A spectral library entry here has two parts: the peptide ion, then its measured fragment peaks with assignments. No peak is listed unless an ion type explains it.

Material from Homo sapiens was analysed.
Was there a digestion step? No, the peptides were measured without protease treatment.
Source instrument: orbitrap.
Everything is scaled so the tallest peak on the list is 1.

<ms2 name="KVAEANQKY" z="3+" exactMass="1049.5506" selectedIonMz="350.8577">
<peak_mz>84.045 84.081 87.056 101.071 101.108 136.076 182.081 200.175 210.160 228.171 271.212 293.149 299.207 310.177 400.256 410.242 420.224 421.208 428.252 481.275 499.293 535.249 552.279</peak_mz>
<rel>0.30 0.97 0.24 0.04 0.09 1.00 0.34 0.05 0.10 0.07 0.06 0.06 0.23 0.19 0.04 0.20 0.08 0.17 0.20 0.07 0.08 0.04 0.07</rel>
<assignment>"immonium E-H2O" "immonium K-NH3" "immonium N" "immonium Q" "a(1)" "immonium Y" "y(1)" "a(2)" "b(2)-H2O" "b(2)" "a(3)" "y(2)-NH3" "b(3)" "y(2)" "a(4)" "b(4)-H2O" "y(3)-H2O" "y(3)-NH3" "b(4)" "b(5)-H2O" "b(5)" "y(4)-NH3" "y(4)"</assignment>
</ms2>
Confidence: very strong, 99%

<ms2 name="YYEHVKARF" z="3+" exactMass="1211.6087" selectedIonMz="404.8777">
<peak_mz>110.072 136.075 209.140 237.134 249.098 267.109 299.139 393.225 430.175 521.320 603.366 620.386 757.449 868.479 886.490 1049.549</peak_mz>
<rel>0.10 1.00 0.03 0.03 0.06 0.05 0.07 0.05 0.08 0.28 0.01 0.30 0.52 0.17 0.07 0.38</rel>
<assignment>"immonium H" "immonium Y" "internal HV-CO" "internal HV" "internal EH-H2O" "internal EH" "a(2)" "y(3)" "internal YEH" "y(4)" "y(5)-NH3" "y(5)" "y(6)" "y(7)-H2O" "y(7)" "y(8)"</assignment>
</ms2>
Confidence: very strong, 99%

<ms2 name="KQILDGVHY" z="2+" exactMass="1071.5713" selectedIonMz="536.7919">
<peak_mz>84.045 84.081 86.097 88.040 101.071 101.108 110.072 136.076 182.081 239.150 240.134 319.141 370.246 475.229 590.255 703.339 754.442 816.424 927.450 944.487</peak_mz>
<rel>0.17 0.98 1.00 0.07 0.16 0.07 0.81 0.68 0.54 0.10 0.17 0.60 0.06 0.18 0.13 0.24 0.30 0.33 0.12 0.08</rel>
<assignment>"immonium Q-NH3" "immonium K-NH3" "immonium L/I" "immonium D" "immonium Q" "a(1)" "immonium H" "immonium Y" "y(1)" "b(2)-H2O" "b(2)-NH3" "y(2)" "b(3)" "y(4)" "y(5)" "y(6)" "b(7)" "y(7)" "y(8)-NH3" "y(8)"</assignment>
</ms2>
Confidence: very strong, 99%

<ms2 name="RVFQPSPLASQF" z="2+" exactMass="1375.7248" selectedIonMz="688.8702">
<peak_mz>120.081 159.075 166.086 183.149 185.092 198.087 211.143 216.098 276.134 277.117 282.180 287.136 294.145 358.196 364.150 369.215 403.242 406.723 466.268 498.782 503.307 531.303 644.334 662.350 697.375 715.387 794.426 846.439 897.527 925.522 968.566 996.562 1055.596 1065.585 1066.568 1083.593 1183.661 1211.649</peak_mz>
<rel>0.41 0.07 0.21 0.12 0.04 0.05 0.12 0.45 0.27 0.33 0.13 0.03 0.10 0.09 0.12 0.05 0.09 0.13 0.05 0.05 0.11 0.67 0.03 0.12 0.60 0.85 0.25 0.04 0.30 1.00 0.53 0.92 0.17 0.19 0.06 0.43 0.04 0.04</rel>
<assignment>"immonium F" "internal AS" "y(1)" "internal PL-CO" "internal PS" "internal SQ-H2O" "internal PL" "internal SQ" "y(2)-H2O" "y(2)-NH3" "internal PLA" "internal ASQ" "y(2)" "b(6) 2+" "y(3)-NH3" "internal SPLA" "b(3)" "b(7) 2+" "internal PSPLA" "b(9) 2+" "a(4)" "b(4)" "y(6)-H2O" "y(6)" "b(6)-H2O" "b(6)" "b(7)-H2O" "y(8)" "a(8)" "b(8)" "a(9)" "b(9)" "a(10)" "b(10)-H2O" "b(10)-NH3" "b(10)" "a(11)" "b(11)"</assignment>
</ms2>
Confidence: very strong, 99%